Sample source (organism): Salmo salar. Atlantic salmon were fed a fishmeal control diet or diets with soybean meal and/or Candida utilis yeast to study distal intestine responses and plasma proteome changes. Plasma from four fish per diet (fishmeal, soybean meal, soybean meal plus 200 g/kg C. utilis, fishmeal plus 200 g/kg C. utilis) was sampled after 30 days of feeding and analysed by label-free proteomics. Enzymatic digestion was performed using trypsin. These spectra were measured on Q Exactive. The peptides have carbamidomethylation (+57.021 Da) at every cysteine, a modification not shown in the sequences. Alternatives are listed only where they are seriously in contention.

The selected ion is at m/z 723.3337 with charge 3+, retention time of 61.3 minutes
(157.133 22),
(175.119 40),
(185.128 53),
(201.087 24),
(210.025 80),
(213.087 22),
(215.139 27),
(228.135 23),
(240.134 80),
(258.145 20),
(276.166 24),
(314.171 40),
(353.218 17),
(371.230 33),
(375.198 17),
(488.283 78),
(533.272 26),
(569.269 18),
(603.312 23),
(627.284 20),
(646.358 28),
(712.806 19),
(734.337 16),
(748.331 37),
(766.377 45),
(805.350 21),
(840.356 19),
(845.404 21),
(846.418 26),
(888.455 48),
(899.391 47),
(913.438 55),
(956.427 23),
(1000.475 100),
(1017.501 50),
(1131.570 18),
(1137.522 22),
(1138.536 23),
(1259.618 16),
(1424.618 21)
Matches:
1) EKLTSNAGN(+0.98)DHSFYDLAER - fairly high
Formula: C92H138N26O35
Error: -1.2 ppm
Intensity explained: 65%
Species: Salmo salar
Measured neutral mass: 2166.979 Da
Residues the ladder does not order: E1-K2, T4-S5, G8-D10, A17-E18
Fragment assignments:
ion	m/z
int LA-CO	157.133
y1	175.119
int LA	185.128
int AE	201.087
int LT	215.139
b2-H2O	240.134
b2	258.145
int LAE	314.171
b3-H2O	353.218
b3	371.230
y3	375.198
y4	488.283
y9^2+	569.269
y5	603.312
y12^2+	712.806
y13^2+	748.331
y6	766.377
y14^2+	805.350
y15-NH3^2+	840.356
y16^2+	899.391
y7	913.438
y8	1000.475
y9	1137.522
y12	1424.618